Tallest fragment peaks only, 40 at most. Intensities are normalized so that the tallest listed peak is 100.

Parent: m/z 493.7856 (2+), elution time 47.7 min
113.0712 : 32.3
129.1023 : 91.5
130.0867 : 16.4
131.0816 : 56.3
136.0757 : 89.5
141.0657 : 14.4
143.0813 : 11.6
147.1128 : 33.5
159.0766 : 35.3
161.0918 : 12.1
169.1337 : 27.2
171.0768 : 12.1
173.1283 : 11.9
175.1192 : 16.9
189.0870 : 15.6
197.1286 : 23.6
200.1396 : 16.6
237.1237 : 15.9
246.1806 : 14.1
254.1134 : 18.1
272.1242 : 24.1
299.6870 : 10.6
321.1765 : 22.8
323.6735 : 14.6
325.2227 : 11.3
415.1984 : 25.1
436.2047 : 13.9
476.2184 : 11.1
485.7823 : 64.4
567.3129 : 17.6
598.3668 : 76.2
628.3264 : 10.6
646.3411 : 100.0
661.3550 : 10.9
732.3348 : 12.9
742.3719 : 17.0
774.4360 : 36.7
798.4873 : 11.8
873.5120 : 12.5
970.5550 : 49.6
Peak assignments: y1 +R at 175.1192, y5 at 598.3668, y5^2+ at 299.6870, y7 +TV at 798.4873, b2 +ST at 189.0870, b2-H2O at 171.0768, b3-H2O at 272.1242, b6-H2O at 567.3129, a2 at 161.0918
Best match: STTVPVVQR [probable, 90%]
Backbone bonds with an ion: 3 of 8
Neutral mass: 985.557 Da
Order not shown by the fragments: S1-T2, T3-V4, P5-Q8

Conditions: The digest was prepared with trypsin. Precursors were fragmented using HCD.